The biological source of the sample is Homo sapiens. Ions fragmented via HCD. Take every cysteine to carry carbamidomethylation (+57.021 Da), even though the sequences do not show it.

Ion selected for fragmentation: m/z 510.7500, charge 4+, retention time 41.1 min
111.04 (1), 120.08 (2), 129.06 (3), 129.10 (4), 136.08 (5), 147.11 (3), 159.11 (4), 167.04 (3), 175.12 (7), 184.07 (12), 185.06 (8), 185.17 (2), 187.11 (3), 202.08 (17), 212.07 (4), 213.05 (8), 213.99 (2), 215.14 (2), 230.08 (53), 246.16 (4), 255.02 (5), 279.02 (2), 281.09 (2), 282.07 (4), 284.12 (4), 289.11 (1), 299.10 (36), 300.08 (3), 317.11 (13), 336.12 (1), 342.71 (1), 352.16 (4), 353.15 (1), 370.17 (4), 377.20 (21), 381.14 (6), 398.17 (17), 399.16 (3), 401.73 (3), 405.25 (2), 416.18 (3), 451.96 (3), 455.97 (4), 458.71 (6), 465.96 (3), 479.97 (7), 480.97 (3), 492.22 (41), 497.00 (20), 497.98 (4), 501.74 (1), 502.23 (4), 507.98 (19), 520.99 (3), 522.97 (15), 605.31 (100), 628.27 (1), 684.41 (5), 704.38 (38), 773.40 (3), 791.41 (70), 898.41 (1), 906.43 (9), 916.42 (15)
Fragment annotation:
- y1 +R, 175.12
- y2 +A, 246.16
- y3 +M, 377.20
- y4 +D, 492.22
- y5 +L, 605.31
- y6 +V, 704.38
- y7 +S, 791.41
- y8 +D, 906.43
- y7-18, 773.40
- y9-18(2+), 502.23
- internal SV-28, 159.11
- internal SV, 187.11
- Y immonium, 136.08
Putative peptide: IPAMSSYLRN[+0.9840]DSVLDMAR, probability 75% or IPAMSSYLRNDSVLDMAR via the M+1 peak, probability 15%
The extra dalton could be deamidation or an isotope peak.
From protein: Dual E2 ubiquitin-conjugating enzyme/E3 ubiquitin-protein ligase BIRC6 (BIRC6, Q9NR09)
Species: Homo sapiens
Precursor neutral mass: 2038.971 Da